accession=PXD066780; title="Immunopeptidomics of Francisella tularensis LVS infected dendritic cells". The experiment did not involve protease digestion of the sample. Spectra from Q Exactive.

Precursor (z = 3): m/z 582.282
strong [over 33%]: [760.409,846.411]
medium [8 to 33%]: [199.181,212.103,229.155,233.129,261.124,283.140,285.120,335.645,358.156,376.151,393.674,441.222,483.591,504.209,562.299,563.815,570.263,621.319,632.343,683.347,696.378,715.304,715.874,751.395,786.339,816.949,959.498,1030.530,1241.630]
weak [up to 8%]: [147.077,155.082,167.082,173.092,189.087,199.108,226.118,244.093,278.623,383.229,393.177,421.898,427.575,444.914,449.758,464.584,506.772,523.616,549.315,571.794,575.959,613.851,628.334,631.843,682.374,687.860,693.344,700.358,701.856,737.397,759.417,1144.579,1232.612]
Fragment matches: 285.120 y2 +HE; 441.222 y3 +R; 570.263 y4 +E; 683.347 y5 +I; 846.411 y6 +Y; 959.498 y7 +I; 1030.530 y8 +A; 1144.579 y9 +N; 1241.630 y10 +P; 621.319 y10(2+); 261.124 b2 +PY; 376.151 b3 +D; 504.209 b4 +Q; 715.304 b6 +PN; 786.339 b7 +A; 233.129 a2; 212.103 internal-PN; 226.118 internal-QP; 244.093 internal-DQ; 283.140 internal-PNA; 562.299 internal-YIER
What it could be:
1. PYDQPNAIYIERHE: 99%
Elemental formula: C78H113N21O25; Share of listed intensity explained: 52%; Taxon: Mus musculus; Neutral mass: 1743.824 Da; Order not shown by the fragments: P1-Y2, H13-E14